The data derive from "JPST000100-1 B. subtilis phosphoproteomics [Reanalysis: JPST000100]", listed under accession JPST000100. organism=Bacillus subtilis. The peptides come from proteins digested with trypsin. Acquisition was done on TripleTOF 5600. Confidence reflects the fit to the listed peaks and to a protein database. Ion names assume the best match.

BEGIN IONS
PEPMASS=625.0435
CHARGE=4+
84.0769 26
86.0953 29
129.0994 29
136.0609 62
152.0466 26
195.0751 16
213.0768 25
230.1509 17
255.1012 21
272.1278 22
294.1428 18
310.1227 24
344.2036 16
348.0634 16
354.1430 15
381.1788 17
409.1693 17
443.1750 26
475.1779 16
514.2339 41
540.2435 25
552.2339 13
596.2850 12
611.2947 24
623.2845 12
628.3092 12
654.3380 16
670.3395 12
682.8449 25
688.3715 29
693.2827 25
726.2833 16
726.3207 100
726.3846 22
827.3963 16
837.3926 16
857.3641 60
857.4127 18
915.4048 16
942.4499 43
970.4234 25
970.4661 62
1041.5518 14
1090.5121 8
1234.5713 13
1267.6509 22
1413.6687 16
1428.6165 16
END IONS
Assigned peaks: b6 (726.3207); b7 (857.3641); b4 (514.2339); imm. L/I (86.0953); int. PETD (443.1750); b8 (970.4234); b5 (611.2947); y2 (294.1428); y2-CH4SO (230.1509); y13 (1428.6165); y21++++ (596.2850)
Proposed peptide: DRQNPDMLVPPETDHGTVSNM[+15.9949]K, probable, 90%
Modified residues: oxidation on M21; Precursor mass error: +3.0 ppm; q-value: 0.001; Measured neutral mass: 2496.145 Da; Residues whose order the peaks leave open: R2-N4, P10-N20, M21-K22